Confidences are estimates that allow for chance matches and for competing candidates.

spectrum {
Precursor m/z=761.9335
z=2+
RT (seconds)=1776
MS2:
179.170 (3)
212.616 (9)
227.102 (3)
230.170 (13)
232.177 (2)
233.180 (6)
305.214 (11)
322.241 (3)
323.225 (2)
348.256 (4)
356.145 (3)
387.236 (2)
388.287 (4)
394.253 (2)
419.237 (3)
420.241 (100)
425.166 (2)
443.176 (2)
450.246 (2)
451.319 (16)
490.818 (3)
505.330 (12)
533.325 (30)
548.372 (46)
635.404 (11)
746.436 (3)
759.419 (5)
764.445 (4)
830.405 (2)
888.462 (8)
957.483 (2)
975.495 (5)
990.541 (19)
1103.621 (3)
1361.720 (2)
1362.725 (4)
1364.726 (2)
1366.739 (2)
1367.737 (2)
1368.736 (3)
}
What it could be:
- [TMTpro]-DIPEESPK[TMTpro] | 0.99
Calculated mass: 1521.8536 Da | Backbone bonds with an ion: 6 of 7 | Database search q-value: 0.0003
Fragment assignments:
227.102,internal PE
305.214,whole tag
356.145,internal PEE
420.241,b1
443.176,internal PEES
451.319,y1
505.330,a2
533.325,b2
548.372,y2
635.404,y3
746.436,y4-H2O
759.419,b4
764.445,y4
888.462,b5
957.483,b6-H2O
975.495,b6
990.541,y6
1103.621,y7

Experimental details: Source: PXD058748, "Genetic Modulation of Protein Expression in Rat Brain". The biological source of the sample is Rattus norvegicus. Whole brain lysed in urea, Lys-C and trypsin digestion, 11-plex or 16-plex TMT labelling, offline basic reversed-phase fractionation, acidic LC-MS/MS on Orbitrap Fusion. Sample details: material: whole brain. The proteins had been digested by trypsin. Instrument: Orbitrap Fusion; fragmentation: HCD.